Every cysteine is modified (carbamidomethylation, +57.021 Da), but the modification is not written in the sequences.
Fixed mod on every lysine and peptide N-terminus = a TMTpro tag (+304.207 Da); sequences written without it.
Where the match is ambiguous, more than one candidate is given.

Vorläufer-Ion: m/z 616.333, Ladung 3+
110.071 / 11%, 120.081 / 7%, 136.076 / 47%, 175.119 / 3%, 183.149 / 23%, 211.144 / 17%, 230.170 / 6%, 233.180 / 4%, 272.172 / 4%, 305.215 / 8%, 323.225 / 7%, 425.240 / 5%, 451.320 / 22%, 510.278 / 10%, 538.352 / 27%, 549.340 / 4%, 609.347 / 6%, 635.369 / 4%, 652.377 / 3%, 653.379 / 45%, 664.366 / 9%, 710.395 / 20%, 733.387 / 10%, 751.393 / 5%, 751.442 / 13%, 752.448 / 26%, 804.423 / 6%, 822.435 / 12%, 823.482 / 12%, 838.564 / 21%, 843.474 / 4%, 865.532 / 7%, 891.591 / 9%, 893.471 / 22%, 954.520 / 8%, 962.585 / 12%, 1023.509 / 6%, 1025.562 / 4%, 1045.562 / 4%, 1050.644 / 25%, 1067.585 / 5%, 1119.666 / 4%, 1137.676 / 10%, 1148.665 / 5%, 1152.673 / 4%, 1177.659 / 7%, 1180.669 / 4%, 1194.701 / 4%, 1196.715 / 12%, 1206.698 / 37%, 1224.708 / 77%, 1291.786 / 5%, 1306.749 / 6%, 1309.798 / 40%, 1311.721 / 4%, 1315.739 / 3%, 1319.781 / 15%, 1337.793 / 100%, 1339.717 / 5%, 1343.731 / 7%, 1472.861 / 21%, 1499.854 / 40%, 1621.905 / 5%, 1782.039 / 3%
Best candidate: MLDSAAMITVHTPR
Certainty: confident
Elemental formula: C73[13C]7H136N20[15N]2O23S2; Calculated mass: 1845.9766 Da; Intensity explained: 17%; Cleavages seen: 11 of 13; Precursor neutral mass: 1845.977 Da; Order taken from the database: M1-L2, H11-T12
Fragment matches:
110.071 / 11% (H immonium), 120.081 / 7% (none), 136.076 / 47% (none), 175.119 / 3% (y1+), 183.149 / 23% (none), 211.144 / 17% (none), 230.170 / 6% (none), 233.180 / 4% (none), 272.172 / 4% (y2+), 305.215 / 8% (whole tag), 323.225 / 7% (none), 425.240 / 5% (none), 451.320 / 22% (none), 510.278 / 10% (y4+), 538.352 / 27% (none), 549.340 / 4% (b2+), 609.347 / 6% (y5+), 635.369 / 4% (none), 652.377 / 3% (none), 653.379 / 45% (none), 664.366 / 9% (b3+), 710.395 / 20% (y6+), 733.387 / 10% (b4-H2O+), 751.393 / 5% (b4+), 751.442 / 13% (none), 752.448 / 26% (none), 804.423 / 6% (b5-H2O+), 822.435 / 12% (b5+), 823.482 / 12% (y7+), 838.564 / 21% (none), 843.474 / 4% (none), 865.532 / 7% (none), 891.591 / 9% (none), 893.471 / 22% (b6+), 954.520 / 8% (y8+), 962.585 / 12% (none), 1023.509 / 6% (none), 1025.562 / 4% (y9+), 1045.562 / 4% (none), 1050.644 / 25% (none), 1067.585 / 5% (none), 1119.666 / 4% (none), 1137.676 / 10% (none), 1148.665 / 5% (none), 1152.673 / 4% (none), 1177.659 / 7% (none), 1180.669 / 4% (none), 1194.701 / 4% (none), 1196.715 / 12% (none), 1206.698 / 37% (none), 1224.708 / 77% (none), 1291.786 / 5% (none), 1306.749 / 6% (none), 1309.798 / 40% (none), 1311.721 / 4% (none), 1315.739 / 3% (none), 1319.781 / 15% (none), 1337.793 / 100% (none), 1339.717 / 5% (none), 1343.731 / 7% (none), 1472.861 / 21% (none), 1499.854 / 40% (none), 1621.905 / 5% (none), 1782.039 / 3% (none)

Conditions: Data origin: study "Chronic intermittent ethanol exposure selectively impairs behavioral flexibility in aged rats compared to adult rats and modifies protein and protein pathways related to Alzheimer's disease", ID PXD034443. Sampled organism(s): Rattus norvegicus. Peptides were generated by digestion with trypsin. The measurements were made on Q Exactive HF.